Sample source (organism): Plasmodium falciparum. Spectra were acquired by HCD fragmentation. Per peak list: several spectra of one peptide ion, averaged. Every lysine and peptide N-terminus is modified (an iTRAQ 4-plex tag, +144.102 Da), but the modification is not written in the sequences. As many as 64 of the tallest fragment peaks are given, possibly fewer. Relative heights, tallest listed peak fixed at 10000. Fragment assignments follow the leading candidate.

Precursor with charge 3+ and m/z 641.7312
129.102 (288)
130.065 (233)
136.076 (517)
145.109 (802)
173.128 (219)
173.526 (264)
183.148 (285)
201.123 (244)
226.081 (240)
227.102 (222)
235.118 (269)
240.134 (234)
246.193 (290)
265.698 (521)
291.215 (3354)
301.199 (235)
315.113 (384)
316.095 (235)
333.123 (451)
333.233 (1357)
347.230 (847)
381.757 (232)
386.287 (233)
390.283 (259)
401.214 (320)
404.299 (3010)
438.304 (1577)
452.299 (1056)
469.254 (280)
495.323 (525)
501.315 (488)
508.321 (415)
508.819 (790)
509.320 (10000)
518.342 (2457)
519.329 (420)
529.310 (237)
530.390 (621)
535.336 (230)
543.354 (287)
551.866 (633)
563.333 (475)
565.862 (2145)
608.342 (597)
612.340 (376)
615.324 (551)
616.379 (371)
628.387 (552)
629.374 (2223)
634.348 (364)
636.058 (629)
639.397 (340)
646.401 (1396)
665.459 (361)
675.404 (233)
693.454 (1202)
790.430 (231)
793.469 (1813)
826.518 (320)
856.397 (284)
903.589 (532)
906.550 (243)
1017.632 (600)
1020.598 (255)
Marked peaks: 509.320 [b6++] | 291.215 [y1] | 404.299 [y2] | 518.342 [y3] | 629.374 [y4-NH3] | 565.862 [b7++] | 793.469 [y5] | 646.401 [y4] | 693.454 [b3] | 452.299 [b5++] | 347.230 [b3++] | 145.109 [tag ion] | 636.058 [prec-NH3+++] | 530.390 [b2] | 1017.632 [b6] | 628.387 [y4-H2O] | 903.589 [b5] | 265.698 [b2++] | 136.076 [Imm-Y] | 501.315 [y3-NH3] | 665.459 [a3] | 639.397 [b8++] | 1020.598 [y7] | 906.550 [y6] | 386.287 [y2-H2O]
Top hit: IKYPINIFQNLK (99%)
Modifications: only the fixed ones
Chemical formula: C84[13C]9H151N20[15N]3O20
Calculated monoisotopic mass: 1922.1719 Da
Stretches of unproven order: I1-K2, P4-I5